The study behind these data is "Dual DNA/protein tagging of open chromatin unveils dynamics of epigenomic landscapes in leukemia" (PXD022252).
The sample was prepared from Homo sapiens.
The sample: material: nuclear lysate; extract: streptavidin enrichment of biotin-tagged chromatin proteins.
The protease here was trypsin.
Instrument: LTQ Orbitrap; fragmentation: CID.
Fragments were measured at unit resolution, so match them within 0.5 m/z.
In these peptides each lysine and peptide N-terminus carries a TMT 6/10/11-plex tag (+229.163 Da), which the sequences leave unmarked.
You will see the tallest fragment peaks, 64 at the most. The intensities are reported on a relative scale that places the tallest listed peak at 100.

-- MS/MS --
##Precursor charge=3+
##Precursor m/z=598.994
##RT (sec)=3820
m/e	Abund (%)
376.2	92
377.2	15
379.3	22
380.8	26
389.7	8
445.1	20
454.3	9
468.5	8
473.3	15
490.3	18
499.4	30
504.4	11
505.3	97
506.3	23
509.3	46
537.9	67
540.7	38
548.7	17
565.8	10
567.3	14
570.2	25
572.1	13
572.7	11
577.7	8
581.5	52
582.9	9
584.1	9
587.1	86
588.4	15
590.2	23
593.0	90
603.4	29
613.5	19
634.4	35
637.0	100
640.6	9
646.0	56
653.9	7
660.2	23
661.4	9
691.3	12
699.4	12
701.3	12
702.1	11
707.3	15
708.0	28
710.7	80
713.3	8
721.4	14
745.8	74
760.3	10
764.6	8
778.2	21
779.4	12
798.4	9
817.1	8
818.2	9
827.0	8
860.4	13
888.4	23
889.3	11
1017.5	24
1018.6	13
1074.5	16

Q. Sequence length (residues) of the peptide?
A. Residues: 12.

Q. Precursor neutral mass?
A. 1793.960 Da, which is the difference m/z − 1.00728 multiplied by 3.

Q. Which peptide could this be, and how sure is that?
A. FLLGPMEGSEEK (secure)

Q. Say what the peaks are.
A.
376.2 y1
389.7 y5^2
454.3 y6^2
490.3 b2
505.3 y2
506.3 y2 isotope
509.3 b7^2
537.9 b8^2
581.5 b9^2
593.0 prec-H2O^3
603.4 b3
634.4 y3
637.0 b10-H2O^2
646.0 b10^2
710.7 b11^2
721.4 y4
760.3 y5-H2O
888.4 b6
889.3 b6 isotope
1017.5 b7
1018.6 b7 isotope
1074.5 b8

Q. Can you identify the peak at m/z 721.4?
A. Peak at m/z 721.4, assigned y4: the last 4 residues (SEEK), charge 1+.